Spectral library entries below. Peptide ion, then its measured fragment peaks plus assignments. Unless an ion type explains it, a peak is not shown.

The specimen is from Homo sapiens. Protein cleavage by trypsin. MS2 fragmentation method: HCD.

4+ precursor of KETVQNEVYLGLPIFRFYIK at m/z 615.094
129.102 20 y1-H2O
130.086 13 y1-NH3
136.076 65 Y immonium
147.113 19 y1
226.082 14 internal-NE-H2O
244.092 18 internal-NE
258.144 9 b2
260.197 12 y2
277.155 17 y4-NH3^2
334.176 46 internal-YLG
415.206 21 b7^2
458.262 20 b4
542.321 85 y8^2
586.317 20 b5
627.373 65 y10^2
683.336 9 b6-NH3
683.915 43 y11^2
684.418 44 y11^2+i
700.363 27 b6
765.446 72 y12^2
765.947 76 y12^2+i
812.380 15 b7-NH3
814.981 13 y13^2
815.484 17 y13^2+i
824.444 9 internal-PIFRFY
829.402 59 b7
873.496 10 y6
911.450 9 b8-NH3
928.473 27 b8
1083.632 100 y8
1253.740 20 y10
Chance of being right: 99%

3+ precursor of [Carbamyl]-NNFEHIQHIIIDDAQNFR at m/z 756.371
110.071 94 H immonium
120.081 6 F immonium
158.056 9 b1
175.119 7 y1
199.180 8 internal-II-CO
223.155 5 internal-HI-CO
227.175 6 internal-II
251.149 7 internal-HI
255.072 5 b2-NH3
272.099 18 b2
379.209 4 internal-HIQ
419.168 5 b3
436.231 5 y3
523.722 6 b8-NH3^2
532.239 11 b8^2
564.288 8 y4
588.779 3 b9^2
635.325 35 y5
685.265 9 b5
750.353 30 y6
798.352 9 b6
865.380 67 y7
909.386 13 b7-NH3
926.412 44 b7
978.463 100 y8
1046.443 9 b8-NH3
1063.470 16 b8
1091.547 98 y9
1204.631 12 y10
1341.696 3 y11
Chance of being right: 99%

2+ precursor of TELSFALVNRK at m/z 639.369
120.082 28 F immonium
129.103 24 y1-H2O
130.087 11 y1-NH3
147.113 13 y1
203.104 41 a2
231.098 100 b2
344.183 20 b3
413.207 11 b4-H2O
417.260 16 y3
467.779 16 y8^2
516.329 25 y4
524.321 34 y9^2
629.411 39 y5
700.449 60 y6
847.519 49 y7
934.551 93 y8
1047.636 52 y9
Chance of being right: 99%

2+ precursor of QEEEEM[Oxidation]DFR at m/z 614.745
101.071 18 a1
102.055 70 E immonium
120.081 13 F immonium
175.119 32 y1
230.113 19 a2
240.098 20 b2-H2O
241.081 57 b2-NH3
258.108 12 b2
259.093 22 internal-EE
322.187 98 y2
370.125 19 b3-NH3
412.662 6 y6-H2O^2
437.213 27 y3
520.248 7 y4-CH4SO
584.247 24 y4
605.735 100 precursor-H2O^2
649.291 7 y5-CH4SO
713.290 34 y5
842.328 22 y6
889.286 15 b7-H2O
907.373 17 y7-CH4SO
971.372 31 y7
Chance of being right: 99%